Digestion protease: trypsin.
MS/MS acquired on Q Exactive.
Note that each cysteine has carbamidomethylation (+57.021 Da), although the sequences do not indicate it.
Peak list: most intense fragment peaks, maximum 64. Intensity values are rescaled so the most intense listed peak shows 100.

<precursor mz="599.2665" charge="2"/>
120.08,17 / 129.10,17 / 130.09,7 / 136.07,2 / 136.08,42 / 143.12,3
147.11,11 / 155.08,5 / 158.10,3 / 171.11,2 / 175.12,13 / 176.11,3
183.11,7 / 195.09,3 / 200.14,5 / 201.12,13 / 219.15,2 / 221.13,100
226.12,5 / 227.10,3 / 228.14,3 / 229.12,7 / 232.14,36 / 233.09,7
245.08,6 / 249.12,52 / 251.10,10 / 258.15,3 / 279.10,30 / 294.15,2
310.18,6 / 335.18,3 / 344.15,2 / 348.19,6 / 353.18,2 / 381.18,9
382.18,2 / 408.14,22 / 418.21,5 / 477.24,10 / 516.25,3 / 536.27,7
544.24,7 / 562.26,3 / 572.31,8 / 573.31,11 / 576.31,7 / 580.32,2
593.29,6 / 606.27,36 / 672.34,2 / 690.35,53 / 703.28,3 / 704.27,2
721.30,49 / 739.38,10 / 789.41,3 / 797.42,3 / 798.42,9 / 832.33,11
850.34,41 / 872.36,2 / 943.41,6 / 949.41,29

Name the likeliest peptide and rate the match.
TFVEN(deam)GMADGR (confident, 99%)

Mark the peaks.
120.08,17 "immonium F" / 129.10,17 "n/a" / 130.09,7 "n/a" / 136.07,2 "n/a" / 136.08,42 "n/a" / 143.12,3 "n/a"
147.11,11 "n/a" / 155.08,5 "n/a" / 158.10,3 "y1-NH3" / 171.11,2 "n/a" / 175.12,13 "y1" / 176.11,3 "n/a"
183.11,7 "n/a" / 195.09,3 "n/a" / 200.14,5 "n/a" / 201.12,13 "internal VE-CO" / 219.15,2 "n/a" / 221.13,100 "a2"
226.12,5 "n/a" / 227.10,3 "n/a" / 228.14,3 "n/a" / 229.12,7 "internal VE" / 232.14,36 "y2" / 233.09,7 "n/a"
245.08,6 "internal EN(deam)" / 249.12,52 "b2" / 251.10,10 "n/a" / 258.15,3 "n/a" / 279.10,30 "n/a" / 294.15,2 "n/a"
310.18,6 "n/a" / 335.18,3 "n/a" / 344.15,2 "internal VEN(deam)" / 348.19,6 "b3" / 353.18,2 "n/a" / 381.18,9 "n/a"
382.18,2 "n/a" / 408.14,22 "n/a" / 418.21,5 "y4" / 477.24,10 "n/a" / 516.25,3 "n/a" / 536.27,7 "n/a"
544.24,7 "n/a" / 562.26,3 "n/a" / 572.31,8 "n/a" / 573.31,11 "n/a" / 576.31,7 "n/a" / 580.32,2 "n/a"
593.29,6 "n/a" / 606.27,36 "y6" / 672.34,2 "n/a" / 690.35,53 "n/a" / 703.28,3 "y7-H2O" / 704.27,2 "y7-NH3"
721.30,49 "y7" / 739.38,10 "n/a" / 789.41,3 "n/a" / 797.42,3 "n/a" / 798.42,9 "n/a" / 832.33,11 "y8-H2O"
850.34,41 "y8" / 872.36,2 "n/a" / 943.41,6 "n/a" / 949.41,29 "y9"

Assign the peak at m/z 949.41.
m/z 949.41 corresponds to y9, i.e. the last 9 residues (VENGMADGR), charge 1+.

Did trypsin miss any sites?
Missed sites: 0.

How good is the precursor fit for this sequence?
Expected m/z 599.2639; deviation +4.4 ppm.